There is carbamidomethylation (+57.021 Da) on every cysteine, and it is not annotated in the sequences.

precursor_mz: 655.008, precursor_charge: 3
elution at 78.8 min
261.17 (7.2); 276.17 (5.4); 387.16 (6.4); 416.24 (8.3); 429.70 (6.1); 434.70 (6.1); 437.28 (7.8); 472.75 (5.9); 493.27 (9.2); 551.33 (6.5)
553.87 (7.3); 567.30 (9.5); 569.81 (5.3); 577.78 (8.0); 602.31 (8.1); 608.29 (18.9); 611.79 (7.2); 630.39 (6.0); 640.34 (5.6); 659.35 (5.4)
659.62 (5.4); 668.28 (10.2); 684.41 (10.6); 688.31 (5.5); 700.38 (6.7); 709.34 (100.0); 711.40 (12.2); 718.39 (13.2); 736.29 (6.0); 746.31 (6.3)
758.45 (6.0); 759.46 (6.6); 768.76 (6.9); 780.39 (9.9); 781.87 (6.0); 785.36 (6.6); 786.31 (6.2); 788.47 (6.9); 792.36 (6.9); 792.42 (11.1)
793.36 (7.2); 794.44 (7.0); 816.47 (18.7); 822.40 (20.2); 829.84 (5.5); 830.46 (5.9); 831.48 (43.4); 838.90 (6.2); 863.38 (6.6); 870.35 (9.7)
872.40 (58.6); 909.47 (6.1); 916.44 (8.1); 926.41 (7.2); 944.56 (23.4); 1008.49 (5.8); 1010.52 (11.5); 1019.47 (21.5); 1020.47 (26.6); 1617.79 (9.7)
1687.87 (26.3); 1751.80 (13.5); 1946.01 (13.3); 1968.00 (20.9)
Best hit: FKPPTIFLFYTDTSTGK
Confidence: fairly confident
Modified residues: none
Elemental formula: C95H139N19O26
Explained intensity: 45%
Bonds covered: 8 of 16
Neutral mass: 1962.002 Da
Fragment assignments: y7 (709.34); y8 (872.40); b7 (831.48); y9 iso1 (1020.47); y15 (1687.87); b8 (944.56); y9 (1019.47); y6 (608.29); b6 (684.41); y5 (493.27); b7^2 (416.24); b2 (276.17)

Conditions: The material is from Adineta vaga. Sample details: material: whole animal soluble protein extract. The digest was prepared with trypsin. Instrument for these spectra: timsTOF Pro.